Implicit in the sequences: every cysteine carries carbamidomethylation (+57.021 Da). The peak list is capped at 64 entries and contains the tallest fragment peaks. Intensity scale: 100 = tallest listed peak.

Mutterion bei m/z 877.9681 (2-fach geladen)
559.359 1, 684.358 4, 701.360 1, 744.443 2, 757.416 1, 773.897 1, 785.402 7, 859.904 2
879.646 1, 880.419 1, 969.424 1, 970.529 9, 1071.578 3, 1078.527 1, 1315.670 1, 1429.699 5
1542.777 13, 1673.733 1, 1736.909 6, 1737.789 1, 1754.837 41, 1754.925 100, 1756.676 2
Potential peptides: {"VLIGGDETPEGQK[hydroxyisobutyryl]AVR": "40%"}
Measured neutral mass: 1753.922 Da
Identified fragments:
y4: 559.36
b7: 684.36
y6: 744.44
a8: 757.42
b8: 785.40
y8: 970.53
y9: 1071.58
y11: 1315.67
y13: 1429.70
y14: 1542.78
precursor: 1754.93

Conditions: Organism of origin: Mus musculus. Protease for the digest: trypsin. Mass spectrometer: timsTOF Pro. Fragments with a clear isotope pattern were recalculated as singly charged ions.